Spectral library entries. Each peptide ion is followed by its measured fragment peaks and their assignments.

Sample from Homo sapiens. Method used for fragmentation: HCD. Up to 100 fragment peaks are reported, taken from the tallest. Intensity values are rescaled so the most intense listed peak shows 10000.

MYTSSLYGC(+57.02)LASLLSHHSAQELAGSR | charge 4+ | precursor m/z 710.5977
267.116  10000 = a2 / 136.076  8667 = imm. Y / 832.429  4138 = y16++ / 918.463  4016 = y9 / 1055.522  3687 = y10 / 222.094  3433 / 1010.529  3376 / 997.497  3218 = y19++ /
187.071  3037 / 796.910  2749 = y15++ / 104.053  2644 = imm. M / 173.128  2554 = int. SL-CO / 120.081  2280 / 1138.587  2168 / 300.155  2061 / 258.108  2031 = int. QE /
295.111  2029 = b2 / 1079.029  2028 = y20++ / 110.071  1851 = imm. H / 1279.613  1792 = y12 / 201.123  1759 = int. SL / 159.076  1553 = int. AS / 888.970  1538 = y17++ / 831.432  1421 = y8 /
503.295  1403 = y5 / 1192.580  1364 = y11 / 696.852  1357 = y13++ / 390.208  1328 = y4 / 952.533  1301 / 505.768  1276 / 596.793  1267 = y11++ / 159.091  1200 /
249.159  1190 = int. LY-CO / 133.043  1176 = imm. C(cam) / 528.263  1169 = y10++ / 640.309  1157 = y12++ / 215.139  1096 = int. EL-CO / 765.324  1086 / 175.119  1063 = y1 / 753.397  1036 = y14++ /
270.144  1034 / 771.402  1004 / 381.122  948 = int. YGC(+57.02) / 230.081  941 / 371.191  928 = int. QEL / 378.165  911 / 272.160  884 = int. LAS / 254.149  878 = int. LAS-H2O /
265.118  867 = int. YT / 171.076  865 = int. TS-H2O / 240.098  859 = int. QE-H2O / 219.114  845 / 319.173  845 = y3 / 279.097  840 / 632.337  838 = y6 / 634.347  825 /
392.180  797 / 760.395  794 = y7 / 218.059  790 = int. GC(+57.02) / 185.164  773 / 225.098  762 = int. SH / 637.413  752 / 215.103  747 / 189.087  732 = int. TS /
197.128  720 / 243.133  717 = int. EL / 258.144  715 / 944.521  715 / 968.984  709 = y18++ / 219.080  704 / 766.450  702 / 155.128  700 /
396.155  700 = b3 / 842.440  694 / 296.196  680 / 240.134  668 / 276.118  668 = int. TSS / 129.102  662 / 823.423  659 = y16-H2O++ / 411.225  657 /
1392.701  649 = y13 / 665.295  627 = b6-H2O / 247.108  612 = int. YT-H2O / 187.107  586 / 185.128  583 = int. LA / 148.075  580 / 246.127  576 / 432.699  572 /
1338.708  569 / 277.154  565 = int. LY / 1237.651  542 / 237.122  541 = int. YT-CO / 1081.562  541 / 788.408  526 / 212.102  520 / 161.092  510 = int. TS-CO /
524.268  507 / 343.197  500 / 137.116  500 / 143.118  497
Chance of being right: 99%